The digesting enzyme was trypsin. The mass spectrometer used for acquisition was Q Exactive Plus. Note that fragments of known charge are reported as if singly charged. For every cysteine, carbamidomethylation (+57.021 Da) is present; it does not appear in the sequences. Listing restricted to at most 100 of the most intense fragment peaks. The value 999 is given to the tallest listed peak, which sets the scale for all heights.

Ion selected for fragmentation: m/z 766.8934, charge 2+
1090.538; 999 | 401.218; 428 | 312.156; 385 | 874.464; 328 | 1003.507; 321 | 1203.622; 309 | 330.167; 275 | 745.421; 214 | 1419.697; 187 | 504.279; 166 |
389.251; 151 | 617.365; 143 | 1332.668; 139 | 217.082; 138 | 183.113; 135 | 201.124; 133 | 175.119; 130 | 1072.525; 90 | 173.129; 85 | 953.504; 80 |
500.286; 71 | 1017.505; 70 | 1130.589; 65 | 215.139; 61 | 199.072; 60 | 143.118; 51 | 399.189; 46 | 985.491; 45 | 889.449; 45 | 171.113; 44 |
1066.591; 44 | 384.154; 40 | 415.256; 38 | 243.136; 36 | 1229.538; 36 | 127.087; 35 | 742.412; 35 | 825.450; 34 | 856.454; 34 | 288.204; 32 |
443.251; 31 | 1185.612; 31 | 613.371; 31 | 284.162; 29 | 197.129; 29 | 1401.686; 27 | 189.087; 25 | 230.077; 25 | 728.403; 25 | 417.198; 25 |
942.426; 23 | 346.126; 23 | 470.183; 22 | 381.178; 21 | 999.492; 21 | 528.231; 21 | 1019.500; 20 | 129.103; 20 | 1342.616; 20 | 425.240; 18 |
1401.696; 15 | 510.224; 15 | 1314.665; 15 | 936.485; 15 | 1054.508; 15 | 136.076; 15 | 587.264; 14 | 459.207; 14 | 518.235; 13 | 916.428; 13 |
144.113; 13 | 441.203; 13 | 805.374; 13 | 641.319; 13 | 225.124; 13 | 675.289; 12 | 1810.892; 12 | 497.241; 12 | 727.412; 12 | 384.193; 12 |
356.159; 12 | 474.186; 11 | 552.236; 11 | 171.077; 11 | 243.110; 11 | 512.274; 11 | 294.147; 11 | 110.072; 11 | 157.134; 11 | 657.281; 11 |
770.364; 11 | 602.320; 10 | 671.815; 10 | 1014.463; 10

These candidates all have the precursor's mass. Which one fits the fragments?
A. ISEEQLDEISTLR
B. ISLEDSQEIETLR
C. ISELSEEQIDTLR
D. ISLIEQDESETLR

C (ISELSEEQIDTLR). Matched b and y fragment ions: 11 for A, 8 for B, 17 for C and 6 for D.

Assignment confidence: 0.99
Marked peaks: a2+ 173.129, y1+ 175.119, b2-H2O+ 183.113, int(SE-CO) 189.087, int(TL-H2O) 197.129, int(SE-H2O) 199.072, b2+ 201.124, int(TL) 215.139, int(SE) 217.082, int(EL-H2O) 225.124, int(EL) 243.136, y2+ 288.204, b3-H2O+ 312.156, b3+ 330.167, int(SEE) 346.126, y3+ 389.251, a4+ 415.256, int(SELS) 417.198, b4-H2O+ 425.240, b4+ 443.251, int(ELSE) 459.207, int(SEEQ) 474.186, y4+ 504.279, b5-H2O+ 512.274, y10++ 602.320, y5+ 617.365, b6-H2O+ 641.319, y6-H2O+ 727.412, y6+ 745.421, b7-H2O+ 770.364, y7-H2O+ 856.454, y7+ 874.464, b8+ 916.428, y8-H2O+ 985.491, y8+ 1003.507, y9-H2O+ 1072.525, y9+ 1090.538, y10-H2O+ 1185.612, y10+ 1203.622, y11-H2O+ 1314.665, y11+ 1332.668, y12-H2O+ 1401.686, y12+ 1419.697